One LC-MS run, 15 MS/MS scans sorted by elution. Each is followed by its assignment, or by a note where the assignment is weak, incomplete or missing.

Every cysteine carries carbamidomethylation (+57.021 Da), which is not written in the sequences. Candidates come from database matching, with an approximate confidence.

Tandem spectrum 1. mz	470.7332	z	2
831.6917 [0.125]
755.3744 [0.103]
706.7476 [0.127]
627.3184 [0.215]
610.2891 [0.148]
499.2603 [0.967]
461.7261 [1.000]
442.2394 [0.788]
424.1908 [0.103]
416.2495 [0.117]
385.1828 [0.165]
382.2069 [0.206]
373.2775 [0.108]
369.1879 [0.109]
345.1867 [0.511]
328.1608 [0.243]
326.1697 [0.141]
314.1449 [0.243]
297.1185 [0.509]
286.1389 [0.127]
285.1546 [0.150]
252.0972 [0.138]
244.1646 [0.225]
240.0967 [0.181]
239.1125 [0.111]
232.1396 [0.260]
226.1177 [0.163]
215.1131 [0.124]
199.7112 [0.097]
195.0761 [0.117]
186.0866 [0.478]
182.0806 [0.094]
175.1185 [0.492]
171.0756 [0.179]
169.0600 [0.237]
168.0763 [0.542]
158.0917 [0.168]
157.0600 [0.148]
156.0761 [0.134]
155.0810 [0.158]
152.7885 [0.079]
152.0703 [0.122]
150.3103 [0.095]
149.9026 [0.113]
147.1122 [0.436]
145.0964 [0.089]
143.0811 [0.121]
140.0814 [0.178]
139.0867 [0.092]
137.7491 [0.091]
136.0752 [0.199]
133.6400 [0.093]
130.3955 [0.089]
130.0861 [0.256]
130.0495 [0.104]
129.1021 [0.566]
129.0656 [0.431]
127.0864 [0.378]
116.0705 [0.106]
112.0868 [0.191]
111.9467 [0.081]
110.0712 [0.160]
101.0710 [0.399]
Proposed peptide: unassigned

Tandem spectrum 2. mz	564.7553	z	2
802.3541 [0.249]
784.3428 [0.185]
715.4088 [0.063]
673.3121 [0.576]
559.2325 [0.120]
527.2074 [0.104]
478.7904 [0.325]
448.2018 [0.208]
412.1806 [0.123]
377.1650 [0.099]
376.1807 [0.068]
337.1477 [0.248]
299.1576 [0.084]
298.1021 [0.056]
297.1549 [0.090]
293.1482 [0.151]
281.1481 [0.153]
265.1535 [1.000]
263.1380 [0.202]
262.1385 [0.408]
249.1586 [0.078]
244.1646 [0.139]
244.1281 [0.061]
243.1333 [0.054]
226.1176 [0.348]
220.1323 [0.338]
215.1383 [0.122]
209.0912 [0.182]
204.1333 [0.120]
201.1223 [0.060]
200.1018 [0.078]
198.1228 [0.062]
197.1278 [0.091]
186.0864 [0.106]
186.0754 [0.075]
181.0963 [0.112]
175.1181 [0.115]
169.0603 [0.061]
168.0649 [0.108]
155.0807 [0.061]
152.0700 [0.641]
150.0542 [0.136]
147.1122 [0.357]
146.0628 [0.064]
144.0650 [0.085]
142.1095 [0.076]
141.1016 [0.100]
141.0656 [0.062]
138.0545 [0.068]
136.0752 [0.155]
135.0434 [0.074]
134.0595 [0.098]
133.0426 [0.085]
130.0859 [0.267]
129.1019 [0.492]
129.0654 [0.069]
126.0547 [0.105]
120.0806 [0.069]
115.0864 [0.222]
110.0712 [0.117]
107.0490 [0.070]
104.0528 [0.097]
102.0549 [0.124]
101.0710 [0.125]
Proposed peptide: no reliable match

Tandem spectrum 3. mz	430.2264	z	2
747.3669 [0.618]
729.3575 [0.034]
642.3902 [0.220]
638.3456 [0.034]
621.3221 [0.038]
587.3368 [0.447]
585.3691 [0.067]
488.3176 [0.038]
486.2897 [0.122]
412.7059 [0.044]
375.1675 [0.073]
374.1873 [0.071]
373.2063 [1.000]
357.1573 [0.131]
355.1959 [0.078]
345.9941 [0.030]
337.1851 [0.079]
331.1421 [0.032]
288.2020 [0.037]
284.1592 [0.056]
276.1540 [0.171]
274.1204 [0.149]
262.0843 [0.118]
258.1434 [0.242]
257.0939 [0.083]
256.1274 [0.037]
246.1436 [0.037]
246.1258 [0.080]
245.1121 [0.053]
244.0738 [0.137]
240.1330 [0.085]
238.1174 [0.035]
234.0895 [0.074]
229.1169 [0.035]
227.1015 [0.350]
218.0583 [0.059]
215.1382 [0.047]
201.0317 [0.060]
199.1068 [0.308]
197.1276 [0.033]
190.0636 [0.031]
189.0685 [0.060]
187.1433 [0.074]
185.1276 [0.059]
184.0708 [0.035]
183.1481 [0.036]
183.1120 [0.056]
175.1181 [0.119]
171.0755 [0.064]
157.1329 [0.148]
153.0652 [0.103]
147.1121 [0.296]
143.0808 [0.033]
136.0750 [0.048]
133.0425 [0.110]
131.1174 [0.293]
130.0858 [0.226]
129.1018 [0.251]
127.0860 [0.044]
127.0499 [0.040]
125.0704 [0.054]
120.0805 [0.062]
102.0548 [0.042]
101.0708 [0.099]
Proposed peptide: GCGPTVLR
Est. probability: 75%
Marked peaks:
175.1181 → y1
288.2020 → y2
488.3176 → y4
585.3691 → y5
642.3902 → y6
218.0583 → b2
190.0636 → a2
133.0425 → imm C(cam)

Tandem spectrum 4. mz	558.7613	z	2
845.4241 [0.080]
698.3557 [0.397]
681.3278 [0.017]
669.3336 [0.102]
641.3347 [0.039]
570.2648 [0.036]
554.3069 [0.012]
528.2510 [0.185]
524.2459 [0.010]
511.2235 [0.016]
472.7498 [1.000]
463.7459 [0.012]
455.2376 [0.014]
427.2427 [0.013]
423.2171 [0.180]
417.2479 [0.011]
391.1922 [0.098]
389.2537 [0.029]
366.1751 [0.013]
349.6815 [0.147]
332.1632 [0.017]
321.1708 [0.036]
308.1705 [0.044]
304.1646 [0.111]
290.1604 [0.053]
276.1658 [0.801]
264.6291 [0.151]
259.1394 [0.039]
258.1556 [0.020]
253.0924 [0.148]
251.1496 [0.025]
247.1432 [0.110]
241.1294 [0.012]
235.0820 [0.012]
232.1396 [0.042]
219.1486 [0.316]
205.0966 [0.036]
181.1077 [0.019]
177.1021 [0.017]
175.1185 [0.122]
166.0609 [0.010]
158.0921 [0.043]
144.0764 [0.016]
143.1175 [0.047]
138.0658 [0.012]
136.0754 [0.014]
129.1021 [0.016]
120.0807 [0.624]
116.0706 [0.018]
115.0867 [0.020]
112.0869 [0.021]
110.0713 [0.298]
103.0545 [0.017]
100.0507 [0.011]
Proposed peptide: not identified

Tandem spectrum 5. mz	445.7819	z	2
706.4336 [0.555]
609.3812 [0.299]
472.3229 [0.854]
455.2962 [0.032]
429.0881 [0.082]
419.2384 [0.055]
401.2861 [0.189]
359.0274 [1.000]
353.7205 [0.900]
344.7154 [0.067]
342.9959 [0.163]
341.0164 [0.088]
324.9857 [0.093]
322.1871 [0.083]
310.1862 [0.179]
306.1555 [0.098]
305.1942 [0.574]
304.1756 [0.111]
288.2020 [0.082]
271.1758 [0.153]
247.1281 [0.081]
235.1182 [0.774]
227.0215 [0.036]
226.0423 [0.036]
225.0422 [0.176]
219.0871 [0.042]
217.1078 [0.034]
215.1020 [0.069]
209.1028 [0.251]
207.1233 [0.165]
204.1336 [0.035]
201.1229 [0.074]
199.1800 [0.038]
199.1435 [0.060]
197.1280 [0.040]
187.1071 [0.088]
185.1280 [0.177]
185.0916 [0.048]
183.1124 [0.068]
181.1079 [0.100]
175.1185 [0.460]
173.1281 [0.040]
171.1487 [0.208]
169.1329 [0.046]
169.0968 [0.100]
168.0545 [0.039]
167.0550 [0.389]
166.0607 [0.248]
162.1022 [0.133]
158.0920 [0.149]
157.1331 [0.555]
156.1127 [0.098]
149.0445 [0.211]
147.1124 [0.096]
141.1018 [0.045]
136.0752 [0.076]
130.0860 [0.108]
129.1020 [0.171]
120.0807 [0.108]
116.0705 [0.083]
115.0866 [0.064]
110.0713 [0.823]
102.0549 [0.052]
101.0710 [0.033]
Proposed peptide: no confident match

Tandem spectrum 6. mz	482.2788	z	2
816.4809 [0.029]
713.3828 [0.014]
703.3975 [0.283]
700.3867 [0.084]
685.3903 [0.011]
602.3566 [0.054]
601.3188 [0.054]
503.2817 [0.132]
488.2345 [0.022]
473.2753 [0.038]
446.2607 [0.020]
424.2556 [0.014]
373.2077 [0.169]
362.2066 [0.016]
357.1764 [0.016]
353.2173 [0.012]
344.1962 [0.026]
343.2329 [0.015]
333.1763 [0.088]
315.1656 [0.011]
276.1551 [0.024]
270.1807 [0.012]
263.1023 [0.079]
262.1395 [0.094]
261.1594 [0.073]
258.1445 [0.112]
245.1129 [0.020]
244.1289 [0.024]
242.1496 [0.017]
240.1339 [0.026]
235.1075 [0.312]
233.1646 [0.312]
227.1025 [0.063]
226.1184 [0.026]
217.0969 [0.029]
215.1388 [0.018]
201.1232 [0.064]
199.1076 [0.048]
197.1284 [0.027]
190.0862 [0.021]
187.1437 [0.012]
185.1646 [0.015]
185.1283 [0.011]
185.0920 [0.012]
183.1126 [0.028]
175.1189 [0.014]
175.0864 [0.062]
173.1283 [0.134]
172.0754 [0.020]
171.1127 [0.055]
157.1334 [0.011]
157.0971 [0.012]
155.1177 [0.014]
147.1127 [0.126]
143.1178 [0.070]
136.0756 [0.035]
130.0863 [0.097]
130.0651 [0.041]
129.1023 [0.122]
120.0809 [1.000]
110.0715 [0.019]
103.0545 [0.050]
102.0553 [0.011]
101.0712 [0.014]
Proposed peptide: FLTVGLADK
Est. probability: 99%
Theoretical neutral mass: 962.5437 Da; Matched intensity: 70%; Bonds covered: 8 of 8; Stretches of unproven order: none
Marked peaks:
147.1127 → y1
262.1395 → y2
333.1763 → y3
446.2607 → y4
503.2817 → y5
703.3975 → y7
816.4809 → y8
261.1594 → b2
362.2066 → b3
129.1023 → y1-H2O
130.0863 → y1-NH3
244.1289 → y2-H2O
245.1129 → y2-NH3
315.1656 → y3-H2O
685.3903 → y7-H2O
344.1962 → b3-H2O
233.1646 → a2
473.2753 → precursor-H2O++
143.1178 → internal GL-CO
157.0971 → internal VG
157.1334 → internal LA-CO
171.1127 → internal GL
173.1283 → internal TV-CO
183.1126 → internal TV-H2O
185.1283 → internal LA
187.1437 → internal LT-CO
197.1284 → internal LT-H2O
201.1232 → internal TV
215.1388 → internal LT
240.1339 → internal TVG-H2O
242.1496 → internal GLA
258.1445 → internal TVG
270.1807 → internal VGL
357.1764 → internal GLAD
120.0809 → imm F

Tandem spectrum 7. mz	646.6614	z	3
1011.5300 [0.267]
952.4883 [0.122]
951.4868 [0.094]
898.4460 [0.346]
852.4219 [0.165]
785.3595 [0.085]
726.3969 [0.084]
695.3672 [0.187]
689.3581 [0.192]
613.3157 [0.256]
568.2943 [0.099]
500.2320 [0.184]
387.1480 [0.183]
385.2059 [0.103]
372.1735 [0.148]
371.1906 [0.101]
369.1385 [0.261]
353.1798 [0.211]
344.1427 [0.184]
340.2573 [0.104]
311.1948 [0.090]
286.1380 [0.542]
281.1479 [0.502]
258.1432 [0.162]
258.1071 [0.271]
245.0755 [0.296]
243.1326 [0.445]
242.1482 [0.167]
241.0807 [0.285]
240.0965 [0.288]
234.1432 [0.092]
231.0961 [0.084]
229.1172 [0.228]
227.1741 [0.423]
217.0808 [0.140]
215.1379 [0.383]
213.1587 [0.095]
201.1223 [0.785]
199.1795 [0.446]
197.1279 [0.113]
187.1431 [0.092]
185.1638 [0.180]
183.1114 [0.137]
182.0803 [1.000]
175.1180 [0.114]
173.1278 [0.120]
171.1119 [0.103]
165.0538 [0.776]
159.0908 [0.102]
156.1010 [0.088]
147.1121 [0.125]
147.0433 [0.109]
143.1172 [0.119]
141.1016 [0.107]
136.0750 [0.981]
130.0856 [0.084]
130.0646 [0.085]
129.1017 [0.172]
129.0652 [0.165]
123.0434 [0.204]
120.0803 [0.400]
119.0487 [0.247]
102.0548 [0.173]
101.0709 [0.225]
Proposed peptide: DIDEVLQTETVFTNVSK
Est. probability: 55%
Marked peaks:
147.1121 → y1
234.1432 → y2
695.3672 → y6
229.1172 → b2
344.1427 → b3
129.1017 → y1-H2O
130.0856 → y1-NH3
201.1223 → a2
101.0709 → imm Q
102.0548 → imm E
120.0803 → imm F

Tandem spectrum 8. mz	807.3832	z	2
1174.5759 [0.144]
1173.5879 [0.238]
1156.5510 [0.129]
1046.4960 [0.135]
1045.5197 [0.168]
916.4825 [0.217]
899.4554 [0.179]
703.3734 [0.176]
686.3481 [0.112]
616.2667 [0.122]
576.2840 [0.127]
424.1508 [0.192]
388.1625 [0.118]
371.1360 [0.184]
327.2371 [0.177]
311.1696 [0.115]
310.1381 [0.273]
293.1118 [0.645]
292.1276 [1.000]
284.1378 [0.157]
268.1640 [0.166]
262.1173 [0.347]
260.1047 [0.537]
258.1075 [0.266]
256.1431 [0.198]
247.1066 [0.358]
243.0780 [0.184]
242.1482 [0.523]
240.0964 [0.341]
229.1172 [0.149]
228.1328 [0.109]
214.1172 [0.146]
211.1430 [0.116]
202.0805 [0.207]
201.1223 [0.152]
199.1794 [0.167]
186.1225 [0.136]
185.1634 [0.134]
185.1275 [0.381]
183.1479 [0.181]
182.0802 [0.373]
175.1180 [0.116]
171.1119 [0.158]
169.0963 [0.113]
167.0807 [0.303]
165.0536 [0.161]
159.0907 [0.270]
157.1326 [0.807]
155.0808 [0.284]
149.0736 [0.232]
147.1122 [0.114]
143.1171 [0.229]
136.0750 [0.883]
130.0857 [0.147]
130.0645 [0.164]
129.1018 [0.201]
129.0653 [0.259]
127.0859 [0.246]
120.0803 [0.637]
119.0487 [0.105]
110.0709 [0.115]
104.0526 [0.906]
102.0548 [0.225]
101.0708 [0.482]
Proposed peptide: no peptide assigned

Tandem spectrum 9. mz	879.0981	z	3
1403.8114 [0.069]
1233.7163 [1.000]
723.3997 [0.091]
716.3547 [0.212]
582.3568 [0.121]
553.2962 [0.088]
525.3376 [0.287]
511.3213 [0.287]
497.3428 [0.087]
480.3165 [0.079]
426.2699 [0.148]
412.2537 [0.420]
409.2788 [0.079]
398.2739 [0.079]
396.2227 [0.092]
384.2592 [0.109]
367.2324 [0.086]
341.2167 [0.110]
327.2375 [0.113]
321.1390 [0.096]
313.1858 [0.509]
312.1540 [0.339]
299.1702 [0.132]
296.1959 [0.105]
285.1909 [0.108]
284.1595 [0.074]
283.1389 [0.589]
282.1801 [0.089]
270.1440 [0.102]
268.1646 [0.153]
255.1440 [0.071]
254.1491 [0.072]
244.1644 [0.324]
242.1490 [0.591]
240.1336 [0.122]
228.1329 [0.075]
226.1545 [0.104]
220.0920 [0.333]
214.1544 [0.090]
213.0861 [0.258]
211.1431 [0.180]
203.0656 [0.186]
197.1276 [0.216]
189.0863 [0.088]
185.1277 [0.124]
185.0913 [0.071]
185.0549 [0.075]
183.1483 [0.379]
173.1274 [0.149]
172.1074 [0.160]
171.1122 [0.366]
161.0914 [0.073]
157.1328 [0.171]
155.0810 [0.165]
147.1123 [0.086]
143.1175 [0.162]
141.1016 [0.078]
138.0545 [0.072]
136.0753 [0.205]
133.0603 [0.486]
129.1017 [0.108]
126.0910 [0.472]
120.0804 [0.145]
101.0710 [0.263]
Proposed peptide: no confident match
Seems to contain ions of: IGAIAVPDVIQVAPGLPK/2 at m/z 879.53, with y1 147.1123, b2 171.1122, b3 242.1490, y2 244.1644, b5 426.2699, y5 511.3213, b6 525.3376, y6 582.3568, y12 1233.7163

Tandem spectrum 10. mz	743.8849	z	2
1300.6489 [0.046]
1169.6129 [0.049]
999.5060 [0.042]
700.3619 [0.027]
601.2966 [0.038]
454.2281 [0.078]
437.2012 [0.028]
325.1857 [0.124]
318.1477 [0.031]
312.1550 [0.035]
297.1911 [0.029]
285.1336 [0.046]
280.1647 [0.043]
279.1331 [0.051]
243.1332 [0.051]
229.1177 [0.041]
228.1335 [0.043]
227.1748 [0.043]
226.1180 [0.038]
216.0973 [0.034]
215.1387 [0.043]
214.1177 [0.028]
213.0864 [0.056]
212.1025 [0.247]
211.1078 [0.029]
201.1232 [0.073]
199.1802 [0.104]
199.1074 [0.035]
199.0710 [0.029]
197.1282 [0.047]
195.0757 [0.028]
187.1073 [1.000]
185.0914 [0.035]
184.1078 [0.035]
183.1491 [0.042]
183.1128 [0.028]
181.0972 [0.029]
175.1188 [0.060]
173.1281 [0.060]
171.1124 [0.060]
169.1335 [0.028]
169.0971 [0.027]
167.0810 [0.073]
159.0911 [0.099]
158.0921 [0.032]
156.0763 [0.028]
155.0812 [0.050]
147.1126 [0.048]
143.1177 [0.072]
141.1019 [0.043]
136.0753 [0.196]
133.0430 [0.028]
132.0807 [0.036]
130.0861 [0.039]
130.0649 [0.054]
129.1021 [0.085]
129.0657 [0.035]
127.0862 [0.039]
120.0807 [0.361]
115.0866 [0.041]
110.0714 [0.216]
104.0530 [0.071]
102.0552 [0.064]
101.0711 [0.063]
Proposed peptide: none found

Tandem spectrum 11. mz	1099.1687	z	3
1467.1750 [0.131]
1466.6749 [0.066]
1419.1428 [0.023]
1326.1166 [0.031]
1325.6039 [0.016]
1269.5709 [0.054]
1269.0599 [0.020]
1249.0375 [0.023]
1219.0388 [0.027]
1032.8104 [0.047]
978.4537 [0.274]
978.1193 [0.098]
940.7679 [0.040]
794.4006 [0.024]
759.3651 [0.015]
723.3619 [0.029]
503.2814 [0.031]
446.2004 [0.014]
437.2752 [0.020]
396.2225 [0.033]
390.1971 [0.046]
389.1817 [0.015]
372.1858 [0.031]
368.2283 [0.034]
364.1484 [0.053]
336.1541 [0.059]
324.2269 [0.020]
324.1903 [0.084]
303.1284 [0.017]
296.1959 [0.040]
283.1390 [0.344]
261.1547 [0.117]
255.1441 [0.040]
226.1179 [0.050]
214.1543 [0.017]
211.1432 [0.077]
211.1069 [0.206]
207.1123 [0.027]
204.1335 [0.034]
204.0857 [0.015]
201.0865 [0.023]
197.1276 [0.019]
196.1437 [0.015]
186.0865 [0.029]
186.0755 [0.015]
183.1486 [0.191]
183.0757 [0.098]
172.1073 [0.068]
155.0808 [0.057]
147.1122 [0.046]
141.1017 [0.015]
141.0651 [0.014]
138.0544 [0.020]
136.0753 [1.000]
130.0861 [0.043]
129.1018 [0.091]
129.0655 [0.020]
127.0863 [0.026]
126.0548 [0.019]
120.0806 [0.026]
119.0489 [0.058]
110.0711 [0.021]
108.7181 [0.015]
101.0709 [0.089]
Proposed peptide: no confident match

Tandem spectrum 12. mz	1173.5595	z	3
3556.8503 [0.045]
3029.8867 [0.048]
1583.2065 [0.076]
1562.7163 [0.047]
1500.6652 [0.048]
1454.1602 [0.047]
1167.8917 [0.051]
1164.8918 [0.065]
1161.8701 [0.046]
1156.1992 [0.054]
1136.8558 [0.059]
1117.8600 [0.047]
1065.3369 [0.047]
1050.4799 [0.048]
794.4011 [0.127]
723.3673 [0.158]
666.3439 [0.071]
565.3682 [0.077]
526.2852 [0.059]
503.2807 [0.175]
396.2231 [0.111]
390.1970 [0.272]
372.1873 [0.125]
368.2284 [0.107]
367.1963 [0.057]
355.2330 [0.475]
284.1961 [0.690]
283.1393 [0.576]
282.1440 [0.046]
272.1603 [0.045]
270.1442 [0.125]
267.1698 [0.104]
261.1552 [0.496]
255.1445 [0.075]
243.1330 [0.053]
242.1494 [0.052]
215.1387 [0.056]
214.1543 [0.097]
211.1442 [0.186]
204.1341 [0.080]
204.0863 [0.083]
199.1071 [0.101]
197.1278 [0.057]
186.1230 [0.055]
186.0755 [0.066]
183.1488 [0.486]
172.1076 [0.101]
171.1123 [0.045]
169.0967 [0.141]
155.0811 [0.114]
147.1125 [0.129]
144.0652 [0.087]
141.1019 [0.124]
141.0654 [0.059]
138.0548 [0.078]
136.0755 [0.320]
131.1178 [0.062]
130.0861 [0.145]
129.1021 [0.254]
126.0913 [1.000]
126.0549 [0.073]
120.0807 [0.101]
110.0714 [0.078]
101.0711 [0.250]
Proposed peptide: unknown

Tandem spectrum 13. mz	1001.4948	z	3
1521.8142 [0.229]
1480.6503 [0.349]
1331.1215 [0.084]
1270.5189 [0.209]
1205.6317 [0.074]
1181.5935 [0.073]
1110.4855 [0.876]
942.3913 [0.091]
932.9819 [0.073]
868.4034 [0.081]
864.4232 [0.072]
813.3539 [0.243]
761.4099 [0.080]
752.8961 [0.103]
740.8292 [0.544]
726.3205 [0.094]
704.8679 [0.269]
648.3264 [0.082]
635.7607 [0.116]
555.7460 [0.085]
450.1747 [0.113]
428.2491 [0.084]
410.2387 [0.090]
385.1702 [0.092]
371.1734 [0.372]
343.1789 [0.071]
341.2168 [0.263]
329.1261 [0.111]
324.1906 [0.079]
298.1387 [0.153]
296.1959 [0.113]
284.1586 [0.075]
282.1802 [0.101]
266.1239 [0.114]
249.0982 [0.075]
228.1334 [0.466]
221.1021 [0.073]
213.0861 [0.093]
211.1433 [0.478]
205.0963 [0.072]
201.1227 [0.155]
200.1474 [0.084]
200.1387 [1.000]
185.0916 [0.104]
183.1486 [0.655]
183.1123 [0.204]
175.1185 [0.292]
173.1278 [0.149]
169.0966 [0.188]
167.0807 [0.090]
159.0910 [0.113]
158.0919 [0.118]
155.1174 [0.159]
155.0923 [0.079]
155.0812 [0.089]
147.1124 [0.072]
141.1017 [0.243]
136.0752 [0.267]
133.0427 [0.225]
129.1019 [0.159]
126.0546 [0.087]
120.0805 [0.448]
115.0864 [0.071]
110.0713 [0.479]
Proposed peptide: no peptide assigned

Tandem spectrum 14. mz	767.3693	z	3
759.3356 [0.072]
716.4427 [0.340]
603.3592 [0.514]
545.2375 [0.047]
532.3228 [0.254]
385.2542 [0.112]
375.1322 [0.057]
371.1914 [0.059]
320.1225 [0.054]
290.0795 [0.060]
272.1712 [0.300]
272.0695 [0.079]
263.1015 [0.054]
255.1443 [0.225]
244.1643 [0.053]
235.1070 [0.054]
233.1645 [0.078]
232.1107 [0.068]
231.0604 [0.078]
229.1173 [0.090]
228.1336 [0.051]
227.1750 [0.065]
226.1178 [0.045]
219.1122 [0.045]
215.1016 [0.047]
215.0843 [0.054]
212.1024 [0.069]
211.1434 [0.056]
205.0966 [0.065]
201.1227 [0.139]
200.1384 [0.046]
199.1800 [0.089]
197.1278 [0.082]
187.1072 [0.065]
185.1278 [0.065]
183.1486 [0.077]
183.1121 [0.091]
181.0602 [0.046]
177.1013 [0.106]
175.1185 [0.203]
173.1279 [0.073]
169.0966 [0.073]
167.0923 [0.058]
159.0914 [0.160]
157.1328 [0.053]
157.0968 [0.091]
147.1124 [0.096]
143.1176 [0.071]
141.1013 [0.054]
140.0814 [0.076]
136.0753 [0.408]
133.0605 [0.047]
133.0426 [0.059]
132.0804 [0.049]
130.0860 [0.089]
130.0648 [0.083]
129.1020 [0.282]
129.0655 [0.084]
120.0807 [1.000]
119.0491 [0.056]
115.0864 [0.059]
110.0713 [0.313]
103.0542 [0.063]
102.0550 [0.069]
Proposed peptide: no confident match

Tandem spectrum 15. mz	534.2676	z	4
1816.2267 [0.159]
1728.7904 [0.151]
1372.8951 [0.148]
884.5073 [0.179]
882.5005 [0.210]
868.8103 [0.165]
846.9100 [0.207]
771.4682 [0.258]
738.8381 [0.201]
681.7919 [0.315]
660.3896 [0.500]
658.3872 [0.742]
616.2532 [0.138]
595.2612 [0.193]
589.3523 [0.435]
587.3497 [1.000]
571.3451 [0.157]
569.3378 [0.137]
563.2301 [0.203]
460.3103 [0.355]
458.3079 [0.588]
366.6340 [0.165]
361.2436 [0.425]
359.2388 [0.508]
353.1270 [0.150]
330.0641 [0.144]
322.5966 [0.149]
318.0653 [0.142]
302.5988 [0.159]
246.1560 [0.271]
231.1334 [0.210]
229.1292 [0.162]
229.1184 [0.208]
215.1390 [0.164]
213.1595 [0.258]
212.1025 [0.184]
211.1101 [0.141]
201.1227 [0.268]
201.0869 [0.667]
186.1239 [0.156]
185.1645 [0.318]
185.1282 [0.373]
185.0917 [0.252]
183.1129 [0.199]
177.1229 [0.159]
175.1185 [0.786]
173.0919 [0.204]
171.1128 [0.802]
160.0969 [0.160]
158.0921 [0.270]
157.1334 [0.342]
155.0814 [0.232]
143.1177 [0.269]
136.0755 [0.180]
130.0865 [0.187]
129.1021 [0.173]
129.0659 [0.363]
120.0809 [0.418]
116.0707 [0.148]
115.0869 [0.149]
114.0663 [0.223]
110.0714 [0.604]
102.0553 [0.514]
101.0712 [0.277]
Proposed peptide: unidentified

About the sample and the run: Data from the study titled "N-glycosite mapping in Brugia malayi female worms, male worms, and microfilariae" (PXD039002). The specimen is from Brugia malayi. Experimental condition: material: microfilariae; time: microfilariae; treatment: PNGase F deglycosylation in 18O water; extract: total tryptic peptides (no enrichment). For digestion, trypsin was used. Acquisition: HCD on Q Exactive.